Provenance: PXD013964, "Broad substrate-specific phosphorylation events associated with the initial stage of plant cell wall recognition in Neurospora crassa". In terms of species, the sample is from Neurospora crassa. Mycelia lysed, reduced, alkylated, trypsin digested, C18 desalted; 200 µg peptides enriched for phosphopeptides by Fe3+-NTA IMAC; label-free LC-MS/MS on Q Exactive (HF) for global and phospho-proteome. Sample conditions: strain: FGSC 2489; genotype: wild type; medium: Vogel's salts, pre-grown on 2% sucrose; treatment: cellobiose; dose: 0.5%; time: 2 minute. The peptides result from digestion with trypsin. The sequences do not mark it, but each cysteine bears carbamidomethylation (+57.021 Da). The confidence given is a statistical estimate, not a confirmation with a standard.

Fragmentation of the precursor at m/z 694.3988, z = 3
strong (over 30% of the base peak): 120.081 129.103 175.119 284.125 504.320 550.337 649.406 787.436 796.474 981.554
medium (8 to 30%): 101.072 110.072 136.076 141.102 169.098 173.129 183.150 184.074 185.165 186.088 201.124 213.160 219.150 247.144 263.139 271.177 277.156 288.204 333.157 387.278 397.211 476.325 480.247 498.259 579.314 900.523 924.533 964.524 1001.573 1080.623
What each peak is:
981.554	y8
550.337	y4
796.474	y6
504.320	b4
284.125	int PAD
120.081	imm. F
649.406	y5
175.119	y1
787.436	b7
186.088	int GQ
924.533	y7
136.076	imm. Y
1080.623	y9
397.211	int PADL
288.204	y2
900.523	b8
1001.573	b9
185.165	int LV-CO
173.129	int TV-CO
213.160	int LV
271.177	y2-NH3
964.524	y8-NH3
219.150	int FV-CO
201.124	int TV
476.325	a4
263.139	int VY
498.259	int PADLT
169.098	int PA
247.144	int FV
277.156	int YL
333.157	int GQF
141.102	int PA-CO
101.072	imm. Q
First choice: KYLVPADLTVGQFVYVIR 0.99
Elemental formula: C100H157N23O25
Calculated monoisotopic mass: 2080.1721 Da
Error: +1.2 ppm
Share of listed intensity explained: 87%
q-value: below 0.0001
From protein: Autophagy-related protein 8 (apg-6, Q8WZY7)
Protein's organism: Neurospora crassa
Neutral mass: 2080.175 Da
Residues whose order the peaks leave open: K1-V4, P5-D7, Y15-V16